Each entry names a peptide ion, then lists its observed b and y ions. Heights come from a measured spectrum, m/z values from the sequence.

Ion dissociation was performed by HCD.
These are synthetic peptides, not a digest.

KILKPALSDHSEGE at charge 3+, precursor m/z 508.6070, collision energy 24
-----
Mz 148.060 Int 43 "y1"
Mz 205.082 Int 49 "y2"
Mz 242.186 Int 21 "b2"
Mz 290.713 Int 3 "b5 2+"
Mz 326.231 Int 6 "b6 2+"
Mz 334.124 Int 6 "y3"
Mz 355.270 Int 15 "b3"
Mz 380.641 Int 4 "y7 2+"
Mz 382.773 Int 11 "b7 2+"
Mz 421.157 Int 9 "y4"
Mz 437.183 Int 3 "y8 2+"
Mz 483.365 Int 9 "b4"
Mz 483.803 Int 2 "b9 2+"
Mz 521.228 Int 23 "y10 2+"
Mz 552.332 Int 26 "b10 2+"
Mz 558.215 Int 3 "y5"
Mz 585.275 Int 16 "y11 2+"
Mz 595.848 Int 20 "b11 2+"
Mz 641.817 Int 60 "y12 2+"
Mz 660.370 Int 61 "b12 2+"
Mz 673.242 Int 8 "y6"
Mz 688.880 Int 62 "b13 2+"
Mz 698.359 Int 100 "y13 2+"
Mz 760.274 Int 34 "y7"
Mz 764.539 Int 2 "b7"
Mz 873.358 Int 12 "y8"
Mz 944.396 Int 2 "y9"
Mz 1041.448 Int 22 "y10"
-----

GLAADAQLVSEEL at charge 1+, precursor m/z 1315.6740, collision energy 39
-----
Mz 132.102 Int 4 "y1"
Mz 171.113 Int 41 "b2"
Mz 242.150 Int 100 "b3"
Mz 261.145 Int 3 "y2"
Mz 313.187 Int 52 "b4"
Mz 428.214 Int 52 "b5"
Mz 499.251 Int 34 "b6"
Mz 627.310 Int 12 "b7"
Mz 740.394 Int 6 "b8"
-----

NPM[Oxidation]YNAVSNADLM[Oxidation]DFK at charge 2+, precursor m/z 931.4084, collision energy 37
-----
Mz 147.113 Int 30 "y1"
Mz 212.103 Int 51 "b2"
Mz 294.181 Int 100 "y2"
Mz 359.138 Int 47 "b3"
Mz 409.208 Int 36 "y3"
Mz 485.221 Int 1 "y8 2+"
Mz 522.202 Int 20 "b4"
Mz 556.244 Int 33 "y4"
Mz 636.245 Int 5 "b5"
Mz 669.328 Int 27 "y5"
Mz 707.282 Int 10 "b6"
Mz 784.355 Int 14 "y6"
Mz 806.350 Int 3 "b7"
Mz 855.392 Int 10 "y7"
Mz 874.387 Int 1 "y15 2+"
Mz 893.382 Int 1 "b8"
Mz 969.435 Int 7 "y8"
Mz 1007.425 Int 1 "b9"
Mz 1056.467 Int 21 "y9"
Mz 1155.535 Int 8 "y10"
Mz 1226.572 Int 5 "y11"
Mz 1340.615 Int 4 "y12"
Mz 1503.678 Int 2 "y13"
-----

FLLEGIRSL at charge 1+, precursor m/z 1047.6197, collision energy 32
-----
Mz 219.134 Int 3 "y2"
Mz 261.160 Int 33 "b2"
Mz 374.244 Int 19 "b3"
Mz 375.235 Int 12 "y3"
Mz 488.319 Int 5 "y4"
Mz 503.286 Int 10 "b4"
Mz 545.341 Int 100 "y5"
Mz 560.308 Int 20 "b5"
Mz 673.392 Int 9 "b6"
Mz 674.383 Int 8 "y6"
Mz 787.467 Int 9 "y7"
Mz 829.493 Int 42 "b7"
Mz 900.551 Int 5 "y8"
Mz 916.525 Int 18 "b8"
-----

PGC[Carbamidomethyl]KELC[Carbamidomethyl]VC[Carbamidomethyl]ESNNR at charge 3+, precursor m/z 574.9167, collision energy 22
-----
Mz 155.081 Int 7 "b2"
Mz 175.119 Int 2 "y1"
Mz 286.628 Int 2 "b5 2+"
Mz 289.162 Int 3 "y2"
Mz 310.143 Int 2 "y5 2+"
Mz 315.112 Int 6 "b3"
Mz 343.171 Int 9 "b6 2+"
Mz 390.159 Int 42 "y6 2+"
Mz 403.205 Int 10 "y3"
Mz 423.186 Int 52 "b7 2+"
Mz 439.693 Int 17 "y7 2+"
Mz 443.207 Int 5 "b4"
Mz 472.720 Int 70 "b8 2+"
Mz 490.237 Int 50 "y4"
Mz 519.708 Int 21 "y8 2+"
Mz 552.735 Int 42 "b9 2+"
Mz 572.250 Int 9 "b5"
Mz 576.250 Int 9 "y9 2+"
Mz 617.257 Int 32 "b10 2+"
Mz 619.279 Int 74 "y5"
Mz 640.772 Int 2 "y10 2+"
Mz 660.773 Int 7 "b11 2+"
Mz 685.334 Int 14 "b6"
Mz 704.819 Int 9 "y11 2+"
Mz 717.794 Int 2 "b12 2+"
Mz 774.816 Int 2 "b13 2+"
Mz 779.310 Int 100 "y6"
Mz 784.834 Int 19 "y12 2+"
Mz 813.345 Int 54 "y13 2+"
Mz 845.364 Int 16 "b7"
Mz 878.378 Int 28 "y7"
Mz 944.433 Int 15 "b8"
Mz 1038.409 Int 5 "y8"
Mz 1104.464 Int 1 "b9"
Mz 1151.493 Int 1 "y9"
-----

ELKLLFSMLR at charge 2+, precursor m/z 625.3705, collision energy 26
-----
Mz 175.119 Int 13 "y1"
Mz 288.203 Int 3 "y2"
Mz 371.229 Int 12 "b3"
Mz 484.313 Int 25 "b4"
Mz 504.307 Int 69 "y8 2+"
Mz 506.276 Int 27 "y4"
Mz 560.849 Int 30 "y9 2+"
Mz 597.397 Int 17 "b5"
Mz 653.344 Int 78 "y5"
Mz 766.428 Int 100 "y6"
Mz 879.512 Int 95 "y7"
Mz 1007.607 Int 16 "y8"
-----

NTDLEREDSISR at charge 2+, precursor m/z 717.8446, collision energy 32
-----
Mz 175.119 Int 44 "y1"
Mz 216.098 Int 22 "b2"
Mz 262.151 Int 9 "y2"
Mz 331.125 Int 6 "b3"
Mz 431.723 Int 37 "y7 2+"
Mz 462.267 Int 66 "y4"
Mz 552.786 Int 100 "y9 2+"
Mz 577.294 Int 10 "y5"
Mz 610.299 Int 9 "y10 2+"
Mz 660.823 Int 4 "y11 2+"
Mz 706.337 Int 16 "y6"
Mz 973.422 Int 57 "b8"
Mz 1060.454 Int 11 "b9"
Mz 1173.538 Int 10 "b10"
Mz 1260.570 Int 13 "b11"
-----

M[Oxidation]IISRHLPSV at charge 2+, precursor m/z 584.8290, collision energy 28
-----
Mz 118.086 Int 1 "y1"
Mz 205.118 Int 8 "y2"
Mz 261.127 Int 10 "b2"
Mz 302.171 Int 100 "y3"
Mz 374.211 Int 6 "b3"
Mz 377.705 Int 10 "b6 2+"
Mz 415.255 Int 7 "y4"
Mz 434.247 Int 16 "b7 2+"
Mz 454.769 Int 4 "y8 2+"
Mz 461.243 Int 1 "b4"
Mz 482.773 Int 8 "b8 2+"
Mz 511.311 Int 1 "y9 2+"
Mz 526.289 Int 11 "b9 2+"
Mz 552.314 Int 1 "y5"
Mz 617.344 Int 4 "b5"
Mz 708.415 Int 3 "y6"
Mz 754.403 Int 19 "b6"
Mz 795.447 Int 16 "y7"
Mz 867.487 Int 73 "b7"
Mz 908.531 Int 24 "y8"
Mz 1021.615 Int 2 "y9"
-----

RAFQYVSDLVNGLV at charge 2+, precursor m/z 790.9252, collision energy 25
-----
Mz 231.170 Int 6 "y2"
Mz 288.192 Int 2 "y3"
Mz 402.235 Int 5 "y4"
Mz 484.235 Int 4 "b8 2+"
Mz 501.303 Int 3 "y5"
Mz 503.272 Int 4 "b4"
Mz 540.777 Int 11 "b9 2+"
Mz 590.311 Int 13 "b10 2+"
Mz 647.333 Int 6 "b11 2+"
Mz 666.336 Int 5 "b5"
Mz 675.844 Int 100 "b12 2+"
Mz 732.386 Int 5 "b13 2+"
Mz 765.404 Int 14 "b6"
Mz 967.463 Int 12 "b8"
Mz 1080.547 Int 16 "b9"
Mz 1179.616 Int 28 "b10"
Mz 1293.659 Int 8 "b11"
Mz 1350.680 Int 16 "b12"
Mz 1463.764 Int 3 "b13"
-----